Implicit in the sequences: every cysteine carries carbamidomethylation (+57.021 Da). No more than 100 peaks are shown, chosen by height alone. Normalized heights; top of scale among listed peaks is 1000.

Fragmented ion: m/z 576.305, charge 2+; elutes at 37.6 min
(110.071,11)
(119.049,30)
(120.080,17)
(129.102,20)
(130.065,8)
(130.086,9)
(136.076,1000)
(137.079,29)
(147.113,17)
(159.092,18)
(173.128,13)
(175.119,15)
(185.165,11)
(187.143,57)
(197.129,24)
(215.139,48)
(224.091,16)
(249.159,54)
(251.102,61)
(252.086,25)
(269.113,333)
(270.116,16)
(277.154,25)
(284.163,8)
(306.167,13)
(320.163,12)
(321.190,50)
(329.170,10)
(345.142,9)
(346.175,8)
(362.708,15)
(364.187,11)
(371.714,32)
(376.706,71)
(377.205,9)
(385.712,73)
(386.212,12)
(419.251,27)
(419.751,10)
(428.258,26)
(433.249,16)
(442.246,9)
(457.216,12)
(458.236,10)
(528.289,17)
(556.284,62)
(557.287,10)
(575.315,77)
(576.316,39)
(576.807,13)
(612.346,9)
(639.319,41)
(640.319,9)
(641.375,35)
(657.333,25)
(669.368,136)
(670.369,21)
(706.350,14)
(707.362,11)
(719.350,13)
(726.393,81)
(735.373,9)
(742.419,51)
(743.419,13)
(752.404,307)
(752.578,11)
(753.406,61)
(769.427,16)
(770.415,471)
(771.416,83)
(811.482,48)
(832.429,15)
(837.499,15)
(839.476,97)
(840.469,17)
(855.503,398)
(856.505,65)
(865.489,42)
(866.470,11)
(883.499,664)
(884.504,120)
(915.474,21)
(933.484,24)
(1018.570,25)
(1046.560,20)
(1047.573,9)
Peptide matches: {"GGGREVITIYS": 0.99}
Modifications: none
Bond coverage: 6 of 10
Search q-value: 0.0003
Assignments: imm(Y) 136.08, b9 883.50, b8 770.42, a9 855.50, y2 269.11, b8-H2O 752.40, b7 669.37, b9 isotope 884.50, b8 isotope 771.42, b8^2+ 385.71, b8-H2O^2+ 376.71, a9 isotope 856.51, b6 556.28, y2-H2O 251.10, b8-H2O isotope 753.41, internal IT-CO 187.14, internal IY-CO 249.16, a8 742.42, internal IT 215.14, b9-H2O 865.49, a7 641.38, imm(Y) isotope 137.08, a10 1018.57, internal IY 277.15, internal IT-H2O 197.13, b7 isotope 670.37, b10 1046.56, a6 528.29, b9-H2O^2+ 433.25, y2 isotope 270.12, a8 isotope 743.42, b5 457.22, b8^2+ isotope 386.21, b9-NH3 866.47, y3-H2O 364.19, b6 isotope 557.29, b8-H2O^2+ isotope 377.21

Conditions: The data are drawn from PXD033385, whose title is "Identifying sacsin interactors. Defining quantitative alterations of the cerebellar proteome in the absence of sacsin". Species listed for the study: Homo sapiens and Mus musculus. The proteins had been digested by trypsin. Fragmented by HCD.